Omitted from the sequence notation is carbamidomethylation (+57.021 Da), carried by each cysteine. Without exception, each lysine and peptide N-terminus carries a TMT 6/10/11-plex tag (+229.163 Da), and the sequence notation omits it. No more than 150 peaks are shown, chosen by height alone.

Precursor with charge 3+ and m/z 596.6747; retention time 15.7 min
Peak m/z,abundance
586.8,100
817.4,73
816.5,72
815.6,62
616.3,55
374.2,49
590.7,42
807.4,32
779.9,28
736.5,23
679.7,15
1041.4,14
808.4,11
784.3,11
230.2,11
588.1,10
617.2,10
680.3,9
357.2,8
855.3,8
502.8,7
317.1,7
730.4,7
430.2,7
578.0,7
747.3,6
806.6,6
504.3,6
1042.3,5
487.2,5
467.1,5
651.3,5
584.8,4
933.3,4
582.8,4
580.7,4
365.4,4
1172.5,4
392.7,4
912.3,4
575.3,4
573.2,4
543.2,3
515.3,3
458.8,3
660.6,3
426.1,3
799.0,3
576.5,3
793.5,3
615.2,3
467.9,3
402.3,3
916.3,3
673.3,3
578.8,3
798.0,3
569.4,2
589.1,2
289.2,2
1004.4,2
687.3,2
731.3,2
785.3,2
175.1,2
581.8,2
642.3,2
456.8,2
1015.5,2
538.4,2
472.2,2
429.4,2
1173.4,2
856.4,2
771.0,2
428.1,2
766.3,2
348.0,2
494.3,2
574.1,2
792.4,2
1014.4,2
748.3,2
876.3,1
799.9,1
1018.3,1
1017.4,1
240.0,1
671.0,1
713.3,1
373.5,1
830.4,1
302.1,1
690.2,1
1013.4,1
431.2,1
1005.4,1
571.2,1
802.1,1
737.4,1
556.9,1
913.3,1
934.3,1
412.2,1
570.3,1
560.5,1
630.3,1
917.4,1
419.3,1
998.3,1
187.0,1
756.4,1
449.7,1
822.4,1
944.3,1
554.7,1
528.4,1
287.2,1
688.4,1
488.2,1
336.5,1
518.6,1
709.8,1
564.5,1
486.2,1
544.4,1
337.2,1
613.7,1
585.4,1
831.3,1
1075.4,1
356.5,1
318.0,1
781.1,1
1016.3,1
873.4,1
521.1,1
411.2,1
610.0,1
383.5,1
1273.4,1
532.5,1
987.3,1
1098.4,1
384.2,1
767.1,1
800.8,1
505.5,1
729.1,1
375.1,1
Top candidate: SLGEPAAGEGSAKR, probability 0.99
Elemental formula: C70[13C]8H132N20[15N]2O25
Monoisotopic mass: 1786.9943 Da
Mass error: +4.4 ppm
Bonds covered: 10 of 13
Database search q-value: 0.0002
Protein: Ribonuclease P protein subunit p25 (RPP25, Q9BUL9)
Protein positions: 172-185
Peak annotations: 175.1: y1, 289.2: a1, 317.1: b1, 357.2: b5++, 374.2: y5++, 402.3: a2, 430.2: b2, 431.2: b2 isotope, 456.8: b8++, 467.1: y7++, 487.2: b3, 488.2: b3 isotope, 502.8: y8++, 515.3: y2-NH3, 538.4: y9++, 586.8: y10++, 590.7: parent-H2O+++, 616.3: b4, 617.2: b4 isotope, 651.3: y11++, 673.3: y4-NH3, 679.7: y12++, 730.4: y5-NH3, 731.3: y5-NH3 isotope, 736.5: y13++, 747.3: y5, 748.3: y5 isotope, 784.3: b6, 785.3: b6 isotope, 807.4: b13++, 855.3: b7, 856.4: b7 isotope, 933.3: y7, 934.3: y7 isotope, 1004.4: y8, 1005.4: y8 isotope, 1041.4: b9, 1042.3: b9 isotope, 1172.5: y10, 1173.4: y10 isotope

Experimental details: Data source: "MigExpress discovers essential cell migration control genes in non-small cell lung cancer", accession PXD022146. Material from Homo sapiens was analysed. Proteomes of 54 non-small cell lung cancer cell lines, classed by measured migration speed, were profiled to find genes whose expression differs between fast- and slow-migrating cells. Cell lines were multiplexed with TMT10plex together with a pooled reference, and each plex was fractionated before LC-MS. Sample conditions: material: cultured cells (cell lysate); medium: RPMI with 10% FBS. The digestion used trypsin. The spectra come from Orbitrap Fusion Lumos, and fragmentation was by CID. Fragments were measured at unit resolution, so match them within 0.5 m/z.